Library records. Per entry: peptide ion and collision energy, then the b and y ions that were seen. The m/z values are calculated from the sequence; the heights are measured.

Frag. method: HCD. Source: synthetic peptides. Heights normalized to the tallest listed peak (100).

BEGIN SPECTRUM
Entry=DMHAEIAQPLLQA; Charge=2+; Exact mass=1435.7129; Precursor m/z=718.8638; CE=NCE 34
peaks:
218.11:31 y2; 331.20:13 y3; 384.13:26 b3; 384.67:11 b7^2+
448.70:21 b8^2+; 455.17:26 b4; 497.23:18 b9^2+; 541.33:13 y5
553.77:2 b10^2+; 584.21:64 b5; 610.31:2 b11^2+; 697.30:53 b6
768.33:55 b7; 896.39:100 b8; 1106.53:14 b10; 1219.61:3 b11
END SPECTRUM

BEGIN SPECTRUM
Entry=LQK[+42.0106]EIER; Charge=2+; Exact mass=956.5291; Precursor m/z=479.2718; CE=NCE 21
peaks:
175.12:7 y1; 242.15:49 b2; 304.16:7 y2; 358.70:6 y5^2+
412.26:13 b3; 417.25:7 y3; 422.73:34 y6^2+; 541.30:4 b4
546.29:23 y4; 654.38:2 b5; 716.39:100 y5; 783.42:2 b6
844.45:8 y6
END SPECTRUM

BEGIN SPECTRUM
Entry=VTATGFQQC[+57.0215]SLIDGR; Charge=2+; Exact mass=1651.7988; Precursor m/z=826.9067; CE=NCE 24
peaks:
175.12:6 y1; 201.12:24 b2; 232.14:60 y2; 272.16:10 b3
347.17:100 y3; 373.21:28 b4; 430.23:11 b5; 460.25:47 y4
538.76:11 y9^2+; 573.34:20 y5; 577.30:19 b6; 612.30:10 y10^2+
640.81:10 y11^2+; 660.37:42 y6; 691.33:96 y12^2+; 705.36:17 b7
726.85:100 y13^2+; 777.37:26 y14^2+; 820.40:74 y7; 833.42:16 b8
948.46:88 y8; 993.45:9 b9; 1076.52:89 y9; 1080.48:4 b10
1193.56:7 b11; 1223.58:40 y10; 1280.61:86 y11; 1306.65:14 b12
1381.65:32 y12; 1421.67:10 b13; 1452.69:22 y13; 1553.74:1 y14
END SPECTRUM

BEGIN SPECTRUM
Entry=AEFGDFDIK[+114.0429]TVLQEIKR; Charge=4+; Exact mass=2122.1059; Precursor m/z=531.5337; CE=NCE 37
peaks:
175.12:50 y1; 201.09:74 b2; 303.21:23 y2; 393.75:20 y6^2+
416.30:34 y3; 493.80:20 y8^2+; 545.34:53 y4; 614.87:43 y9^2+
671.41:18 y10^2+; 673.40:80 y5; 728.93:16 y11^2+; 786.48:100 y6
802.46:10 y12^2+; 859.98:9 y13^2+; 885.55:47 y7; 888.49:15 y14^2+
986.60:81 y8; 1228.74:21 y9
END SPECTRUM

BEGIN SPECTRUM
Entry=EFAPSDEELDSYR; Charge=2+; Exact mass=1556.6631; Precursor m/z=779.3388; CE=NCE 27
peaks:
175.12:1 y1; 277.12:19 b2; 338.18:1 y2; 348.16:6 b3
425.21:6 y3; 540.24:6 y4; 605.76:100 y10^2+; 641.28:27 y11^2+
653.33:5 y5; 782.37:6 y6; 911.41:5 y7; 1026.44:7 y8
1113.47:11 y9; 1210.52:44 y10; 1281.56:8 y11
END SPECTRUM

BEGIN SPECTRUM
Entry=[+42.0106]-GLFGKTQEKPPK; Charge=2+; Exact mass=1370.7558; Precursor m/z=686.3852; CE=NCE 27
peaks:
147.11:5 y1; 213.12:12 b2; 244.17:22 y2; 341.22:100 y3
360.19:14 b3; 417.21:9 b4; 469.31:15 y4; 478.28:5 y8^2+
506.79:10 y9^2+; 545.31:2 b5; 564.81:7 b10^2+; 580.33:23 y10^2+
613.33:3 b11^2+; 636.87:6 y11^2+; 646.36:6 b6; 726.41:5 y6
774.41:4 b7; 827.46:17 y7; 903.46:16 b8; 955.56:4 y8
1012.58:15 y9; 1031.55:36 b9; 1128.60:6 b10; 1159.65:3 y10
END SPECTRUM

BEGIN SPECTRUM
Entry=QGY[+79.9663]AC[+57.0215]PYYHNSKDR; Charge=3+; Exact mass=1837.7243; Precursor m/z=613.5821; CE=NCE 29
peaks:
175.12:12 y1; 186.09:2 b2; 290.15:2 y2; 310.16:2 y5^2+
378.69:12 y6^2+; 460.22:11 y7^2+; 500.15:13 b4; 505.27:5 y4
541.75:10 y8^2+; 590.28:100 y9^2+; 619.32:15 y5; 660.18:2 b5
670.30:24 y10^2+; 705.81:17 y11^2+; 756.37:16 y6; 827.33:5 y12^2+
855.84:9 y13^2+; 919.44:13 y7; 1179.55:5 y9
END SPECTRUM

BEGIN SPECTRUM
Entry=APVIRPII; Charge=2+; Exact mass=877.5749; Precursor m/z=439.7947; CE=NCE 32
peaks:
132.10:6 y1; 169.10:25 b2; 268.17:4 b3; 269.18:1 b5^2+
342.24:7 y3; 404.28:44 y7^2+; 498.34:20 y4; 537.35:2 b5
611.42:97 y5; 710.49:100 y6; 747.49:2 b7; 807.55:20 y7
END SPECTRUM

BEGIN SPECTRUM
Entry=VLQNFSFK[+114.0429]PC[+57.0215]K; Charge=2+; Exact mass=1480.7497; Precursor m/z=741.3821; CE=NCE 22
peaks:
147.11:10 y1; 213.16:15 b2; 341.22:21 b3; 404.20:100 y3
455.26:8 b4; 602.33:18 b5; 635.31:81 y9^2+; 646.33:19 y4
689.36:6 b6; 691.85:29 y10^2+; 793.40:20 y5; 836.43:6 b7
880.43:56 y6; 1027.50:25 y7; 1078.57:57 b8; 1141.55:44 y8
1269.60:23 y9
END SPECTRUM

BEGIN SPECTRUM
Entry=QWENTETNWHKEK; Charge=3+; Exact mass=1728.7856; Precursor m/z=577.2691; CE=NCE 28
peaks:
147.11:18 y1; 276.16:8 y2; 315.15:5 b2; 404.25:9 y3
421.22:8 y6^2+; 471.74:27 y7^2+; 536.26:29 y8^2+; 541.31:14 y4
586.79:45 y9^2+; 643.81:100 y10^2+; 708.33:92 y11^2+; 727.39:8 y5
792.35:17 b12^2+; 801.37:20 y12^2+; 841.43:5 y6; 942.48:17 y7
END SPECTRUM